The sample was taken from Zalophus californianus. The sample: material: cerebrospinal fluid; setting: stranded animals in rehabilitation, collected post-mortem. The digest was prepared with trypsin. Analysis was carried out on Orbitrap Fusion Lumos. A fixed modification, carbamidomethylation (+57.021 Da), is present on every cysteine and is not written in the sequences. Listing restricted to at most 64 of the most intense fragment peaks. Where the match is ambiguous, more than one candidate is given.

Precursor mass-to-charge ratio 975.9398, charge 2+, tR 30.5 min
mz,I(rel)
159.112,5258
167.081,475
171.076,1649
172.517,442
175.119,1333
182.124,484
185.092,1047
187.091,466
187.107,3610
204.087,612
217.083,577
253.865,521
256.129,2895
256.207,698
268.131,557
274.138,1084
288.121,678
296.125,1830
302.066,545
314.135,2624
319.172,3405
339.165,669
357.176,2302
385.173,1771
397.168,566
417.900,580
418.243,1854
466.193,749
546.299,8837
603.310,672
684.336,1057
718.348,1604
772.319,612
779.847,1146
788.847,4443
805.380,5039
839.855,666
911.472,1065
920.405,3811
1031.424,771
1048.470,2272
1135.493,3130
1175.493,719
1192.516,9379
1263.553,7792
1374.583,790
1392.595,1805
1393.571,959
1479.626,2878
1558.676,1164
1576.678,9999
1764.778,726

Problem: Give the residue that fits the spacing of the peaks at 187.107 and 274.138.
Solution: That is a gap of 87.031, so it matches serine (S) (residue mass 87.032).

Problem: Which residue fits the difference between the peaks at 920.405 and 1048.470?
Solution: The two peaks differ by 128.065; this matches glutamine (Q), residue mass 128.059.

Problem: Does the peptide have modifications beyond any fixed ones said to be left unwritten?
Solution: None to report.

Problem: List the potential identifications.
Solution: {"SVSTPSEAGSQDSGDGAVGSR": "99%"}

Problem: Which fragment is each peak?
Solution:
- y_1+, 175.119
- y_3+, 319.172
- y_4+, 418.243
- y_6+, 546.299
- y_8+, 718.348
- y_9+, 805.380
- y_10+, 920.405
- y_11+, 1048.470
- y_12+, 1135.493
- y_13+, 1192.516
- y_14+, 1263.553
- y_15+, 1392.595
- y_16+, 1479.626
- y_17+, 1576.678
- y_17++, 788.847
- b_2+, 187.107
- b_3+, 274.138
- y_13-NH3+, 1175.493
- y_15-H2O+, 1374.583
- y_17-H2O+, 1558.676
- y_17-H2O++, 779.847
- b_3-H2O+, 256.129
- b_4-H2O+, 357.176
- a_2+, 159.112
- int PS-H2O, 167.081
- int PS, 185.092
- int SE, 217.083
- int SEA, 288.121
- int PSE-H2O, 296.125
- int PSE, 314.135
- int PSEA, 385.173